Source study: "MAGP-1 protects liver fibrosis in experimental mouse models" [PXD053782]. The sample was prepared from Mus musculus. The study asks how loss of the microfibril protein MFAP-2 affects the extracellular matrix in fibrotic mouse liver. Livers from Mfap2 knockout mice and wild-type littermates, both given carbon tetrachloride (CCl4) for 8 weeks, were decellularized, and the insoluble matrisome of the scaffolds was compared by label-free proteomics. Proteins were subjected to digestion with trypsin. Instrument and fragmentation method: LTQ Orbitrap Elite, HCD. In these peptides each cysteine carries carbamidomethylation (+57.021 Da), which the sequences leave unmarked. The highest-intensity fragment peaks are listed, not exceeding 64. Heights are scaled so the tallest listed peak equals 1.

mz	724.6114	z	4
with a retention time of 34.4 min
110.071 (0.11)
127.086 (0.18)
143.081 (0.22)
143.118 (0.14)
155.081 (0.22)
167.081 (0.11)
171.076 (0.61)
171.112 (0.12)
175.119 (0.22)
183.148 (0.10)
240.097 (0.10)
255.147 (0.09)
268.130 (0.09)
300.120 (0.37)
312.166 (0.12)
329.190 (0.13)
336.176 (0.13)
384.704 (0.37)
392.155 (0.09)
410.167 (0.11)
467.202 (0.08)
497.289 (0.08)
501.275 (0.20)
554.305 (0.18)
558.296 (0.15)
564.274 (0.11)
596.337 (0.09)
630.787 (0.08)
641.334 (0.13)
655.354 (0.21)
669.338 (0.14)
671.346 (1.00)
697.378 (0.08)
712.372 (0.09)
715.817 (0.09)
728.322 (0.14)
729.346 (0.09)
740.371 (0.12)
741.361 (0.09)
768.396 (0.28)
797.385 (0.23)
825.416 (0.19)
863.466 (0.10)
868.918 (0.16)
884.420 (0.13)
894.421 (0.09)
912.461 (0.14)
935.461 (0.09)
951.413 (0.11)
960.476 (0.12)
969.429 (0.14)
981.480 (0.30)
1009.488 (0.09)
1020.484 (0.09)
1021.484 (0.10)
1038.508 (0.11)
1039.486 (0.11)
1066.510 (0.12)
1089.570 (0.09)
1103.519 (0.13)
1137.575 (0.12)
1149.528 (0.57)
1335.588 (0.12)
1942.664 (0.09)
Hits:
#1 GLTGPIGPP(ox)GPAGAP(ox)GDKGEAGPSGPP(ox)GPTGAR, 35%
#2 something unlisted, 65%
Precursor neutral mass: 2894.416 Da
Annotated peaks:
m/z 143.118: a2
m/z 171.112: b2
m/z 175.119: y1
m/z 268.130: int. GPP(ox)
m/z 336.176: y7++
m/z 384.704: y8++
m/z 501.275: y5
m/z 558.296: y6
m/z 596.337: b7
m/z 671.346: y7
m/z 768.396: y8
m/z 825.416: y9
m/z 863.466: b10
m/z 868.918: y19++
m/z 912.461: y10
m/z 935.461: b22-NH3++
m/z 1009.488: y11
m/z 1066.510: y12
m/z 1137.575: y13